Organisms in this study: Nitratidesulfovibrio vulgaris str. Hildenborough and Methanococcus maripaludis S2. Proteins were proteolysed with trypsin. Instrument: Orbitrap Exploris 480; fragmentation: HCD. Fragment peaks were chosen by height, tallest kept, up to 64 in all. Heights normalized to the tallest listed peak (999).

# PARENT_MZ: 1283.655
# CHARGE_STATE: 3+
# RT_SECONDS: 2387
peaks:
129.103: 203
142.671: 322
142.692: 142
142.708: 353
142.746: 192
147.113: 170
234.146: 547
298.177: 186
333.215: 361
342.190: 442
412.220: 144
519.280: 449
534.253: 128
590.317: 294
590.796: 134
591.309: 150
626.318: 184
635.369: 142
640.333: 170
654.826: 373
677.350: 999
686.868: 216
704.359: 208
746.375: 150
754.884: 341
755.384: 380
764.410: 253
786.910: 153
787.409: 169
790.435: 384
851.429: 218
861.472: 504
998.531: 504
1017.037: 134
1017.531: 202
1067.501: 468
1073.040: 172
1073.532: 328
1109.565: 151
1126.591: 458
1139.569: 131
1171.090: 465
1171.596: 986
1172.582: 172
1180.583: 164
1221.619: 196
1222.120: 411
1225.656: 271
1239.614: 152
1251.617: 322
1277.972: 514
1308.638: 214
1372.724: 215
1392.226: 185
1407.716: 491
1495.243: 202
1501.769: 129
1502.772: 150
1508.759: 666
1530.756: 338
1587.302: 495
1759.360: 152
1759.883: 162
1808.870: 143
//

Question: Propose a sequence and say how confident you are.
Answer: ANRPPVEGMDLAGVTPVTNLDEAEFVQHAISAGEVSK - firm

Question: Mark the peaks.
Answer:
* 129.10 = y1-H2O
* 147.11 = y1
* 234.15 = y2
* 298.18 = int(VTP)
* 333.22 = y3
* 342.19 = b3
* 412.22 = int(PVTN)
* 519.28 = y5
* 534.25 = b10^2+
* 590.32 = y6
* 590.80 = b11^2+
* 626.32 = b12^2+
* 635.37 = b6
* 640.33 = int(PVTNLD)
* 654.83 = b13^2+
* 677.35 = y7
* 686.87 = y13^2+
* 704.36 = b14^2+
* 746.38 = b15-NH3^2+
* 754.88 = b15^2+
* 755.38 = b15^2+ M+1
* 764.41 = b7
* 786.91 = y15^2+
* 787.41 = y15^2+ M+1
* 790.44 = y8
* 851.43 = y16^2+
* 861.47 = y9
* 998.53 = y10
* 1017.04 = b20^2+
* 1017.53 = b20^2+ M+1
* 1067.50 = b10
* 1073.04 = y20^2+
* 1109.57 = y11-NH3
* 1126.59 = y11
* 1171.09 = y22^2+
* 1171.60 = y22^2+ M+1
* 1180.58 = b11
* 1221.62 = y23^2+
* 1222.12 = y23^2+ M+1
* 1225.66 = y12
* 1251.62 = b12
* 1277.97 = precursor-NH3^3+
* 1308.64 = b13
* 1372.72 = y13
* 1407.72 = b14
* 1501.77 = y14
* 1502.77 = y14 M+1
* 1508.76 = b15

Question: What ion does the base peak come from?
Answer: The signal at m/z 677.350 is annotated y7: the last 7 residues (SAGEVSK), charge 1+.

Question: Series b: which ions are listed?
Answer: b3, b6, b7, b10, b11, b12, b13, b14, b15 and b20.